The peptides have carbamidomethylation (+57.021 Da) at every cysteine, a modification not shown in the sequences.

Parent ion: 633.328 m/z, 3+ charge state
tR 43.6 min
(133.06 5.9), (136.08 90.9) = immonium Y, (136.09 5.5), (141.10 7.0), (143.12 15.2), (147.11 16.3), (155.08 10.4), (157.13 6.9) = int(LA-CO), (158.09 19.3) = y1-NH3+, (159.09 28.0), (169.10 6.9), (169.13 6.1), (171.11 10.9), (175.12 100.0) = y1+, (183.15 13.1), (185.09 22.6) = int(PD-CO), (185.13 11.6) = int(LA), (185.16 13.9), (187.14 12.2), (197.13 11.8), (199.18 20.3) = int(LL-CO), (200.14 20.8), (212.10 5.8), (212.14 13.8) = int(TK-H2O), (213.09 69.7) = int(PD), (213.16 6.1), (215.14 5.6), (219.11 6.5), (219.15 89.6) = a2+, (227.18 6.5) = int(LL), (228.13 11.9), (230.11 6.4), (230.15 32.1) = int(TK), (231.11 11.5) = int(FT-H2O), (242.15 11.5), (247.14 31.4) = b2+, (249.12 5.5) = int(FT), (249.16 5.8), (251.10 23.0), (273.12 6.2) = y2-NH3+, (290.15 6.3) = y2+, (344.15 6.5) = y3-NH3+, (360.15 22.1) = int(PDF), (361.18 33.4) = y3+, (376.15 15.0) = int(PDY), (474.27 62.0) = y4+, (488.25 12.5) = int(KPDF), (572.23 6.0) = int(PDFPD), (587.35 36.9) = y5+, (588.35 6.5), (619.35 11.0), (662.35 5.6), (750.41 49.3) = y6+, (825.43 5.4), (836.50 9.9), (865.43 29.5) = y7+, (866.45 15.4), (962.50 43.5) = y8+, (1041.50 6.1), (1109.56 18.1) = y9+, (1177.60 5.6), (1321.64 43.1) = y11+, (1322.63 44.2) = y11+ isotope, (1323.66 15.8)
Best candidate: VFTTKPDFPDYLLADR [99%]
Monoisotopic mass: 1896.9622 Da; Share of listed intensity explained: 74%; Backbone bonds with an ion: 11 of 15; Neutral mass: 1896.962 Da; Peptide ends: one end was not made by the enzyme; Order not fixed by the main ion series: V1-F2, T3-K5, P6-D7

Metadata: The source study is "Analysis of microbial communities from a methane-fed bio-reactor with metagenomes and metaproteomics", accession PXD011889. Microbial communities from a methane-fed bioreactor using selenate as the electron acceptor were studied to link community members to methane oxidation and selenate reduction. Metagenomes from biological replicates served as the protein database for metaproteomic detection of expressed proteins. Sample details: organism: bioreactor microbial community (Methylocystis, Pseudoxanthomonas, Meiothermus); treatment: methane with selenate as electron acceptor. The protein sample was treated with trypsin for digestion. Peptides were fragmented with HCD and the spectra were recorded on Q Exactive Plus.